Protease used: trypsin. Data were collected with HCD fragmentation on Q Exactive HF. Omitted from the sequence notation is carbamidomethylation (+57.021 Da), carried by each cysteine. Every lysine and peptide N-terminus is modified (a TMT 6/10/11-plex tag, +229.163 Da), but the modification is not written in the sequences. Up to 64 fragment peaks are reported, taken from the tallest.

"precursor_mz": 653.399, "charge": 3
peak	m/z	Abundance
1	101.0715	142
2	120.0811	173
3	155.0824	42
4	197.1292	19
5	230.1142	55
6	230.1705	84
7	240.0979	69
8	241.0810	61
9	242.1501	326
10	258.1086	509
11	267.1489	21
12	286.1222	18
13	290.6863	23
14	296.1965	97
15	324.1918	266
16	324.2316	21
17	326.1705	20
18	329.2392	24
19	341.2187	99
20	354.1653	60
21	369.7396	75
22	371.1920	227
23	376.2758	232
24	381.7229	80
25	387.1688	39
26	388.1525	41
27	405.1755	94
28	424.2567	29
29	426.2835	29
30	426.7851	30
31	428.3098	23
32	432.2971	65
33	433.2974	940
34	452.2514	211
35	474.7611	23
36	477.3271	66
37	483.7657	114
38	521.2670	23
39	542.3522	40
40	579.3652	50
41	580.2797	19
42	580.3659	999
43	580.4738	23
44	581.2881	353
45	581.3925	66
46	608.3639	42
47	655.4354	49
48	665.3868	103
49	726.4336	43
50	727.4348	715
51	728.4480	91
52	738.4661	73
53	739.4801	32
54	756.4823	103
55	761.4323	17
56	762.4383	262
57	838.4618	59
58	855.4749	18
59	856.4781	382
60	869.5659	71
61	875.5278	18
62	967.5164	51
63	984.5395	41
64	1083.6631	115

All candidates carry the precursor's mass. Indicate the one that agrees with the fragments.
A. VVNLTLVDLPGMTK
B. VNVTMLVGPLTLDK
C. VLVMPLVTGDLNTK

Final answer: A, VVNLTLVDLPGMTK. Number of matched b and y ions: 14 for A, 3 for B and 3 for C.

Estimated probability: 0.99
Assignments: 230.17 -> cleaved tag | 324.19 -> y4-18^2+ | 329.24 -> b1 | 376.28 -> y1 | 381.72 -> y5^2+ | 428.31 -> b2 | 477.33 -> y2 | 542.35 -> b3 | 608.36 -> y3 | 655.44 -> b4 | 665.39 -> y4 | 738.47 -> b5-18 | 756.48 -> b5 | 762.44 -> y5 | 869.57 -> b6 | 875.53 -> y6 | 1083.66 -> b8